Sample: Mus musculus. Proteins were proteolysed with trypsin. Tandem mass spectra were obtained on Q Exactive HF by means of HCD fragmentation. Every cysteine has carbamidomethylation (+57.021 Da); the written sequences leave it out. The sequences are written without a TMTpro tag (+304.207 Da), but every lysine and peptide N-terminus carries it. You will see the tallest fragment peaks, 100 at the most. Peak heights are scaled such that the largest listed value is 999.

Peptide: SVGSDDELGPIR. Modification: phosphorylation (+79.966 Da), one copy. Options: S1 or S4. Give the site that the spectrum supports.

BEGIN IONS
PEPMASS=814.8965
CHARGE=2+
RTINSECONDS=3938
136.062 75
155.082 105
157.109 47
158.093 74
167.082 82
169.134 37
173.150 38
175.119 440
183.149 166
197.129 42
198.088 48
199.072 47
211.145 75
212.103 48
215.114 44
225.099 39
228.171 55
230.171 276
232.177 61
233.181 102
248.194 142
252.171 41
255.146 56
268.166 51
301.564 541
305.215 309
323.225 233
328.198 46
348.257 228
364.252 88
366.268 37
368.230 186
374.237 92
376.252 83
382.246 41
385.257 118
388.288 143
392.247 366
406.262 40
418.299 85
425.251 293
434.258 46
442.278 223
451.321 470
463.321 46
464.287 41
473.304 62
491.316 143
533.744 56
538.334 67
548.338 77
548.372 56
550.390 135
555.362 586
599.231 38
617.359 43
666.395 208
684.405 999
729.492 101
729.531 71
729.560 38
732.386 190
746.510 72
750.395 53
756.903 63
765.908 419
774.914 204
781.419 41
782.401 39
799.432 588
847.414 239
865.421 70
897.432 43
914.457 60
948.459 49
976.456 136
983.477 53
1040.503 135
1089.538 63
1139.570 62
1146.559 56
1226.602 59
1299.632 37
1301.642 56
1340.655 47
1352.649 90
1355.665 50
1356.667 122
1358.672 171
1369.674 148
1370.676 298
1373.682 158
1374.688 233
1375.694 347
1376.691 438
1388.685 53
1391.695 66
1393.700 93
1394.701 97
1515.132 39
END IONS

b1 at 392.247, b2 at 491.316 and b3 at 548.338: consistent with S4, not with S1. S4 bears the modification, and the peptide is SVGS(+79.97)DDELGPIR.

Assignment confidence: high
Annotation:
155.08 → int. GP
157.11 → y1-H2O
158.09 → y1-NH3
175.12 → y1
183.15 → int. PI-CO
211.15 → int. PI
268.17 → int. LGP
305.22 → tag ion
364.25 → a1
368.23 → y3-NH3
385.26 → y3
392.25 → b1
425.25 → y4-NH3
442.28 → y4
463.32 → a2
473.30 → b2-H2O
491.32 → b2
538.33 → y5-NH3
548.34 → b3
555.36 → y5
617.36 → b4-H3PO4
666.40 → y6-H2O
684.41 → y6
732.39 → b5-H3PO4
765.91 → parent-H3PO4²⁺
781.42 → y7-H2O
782.40 → y7-NH3
799.43 → y7
847.41 → b6-H3PO4
897.43 → y8-NH3
914.46 → y8
976.46 → b7-H3PO4
983.48 → y9-H3PO4
1040.50 → y10-H3PO4
1089.54 → b8-H3PO4
1139.57 → y11-H3PO4
1146.56 → b9-H3PO4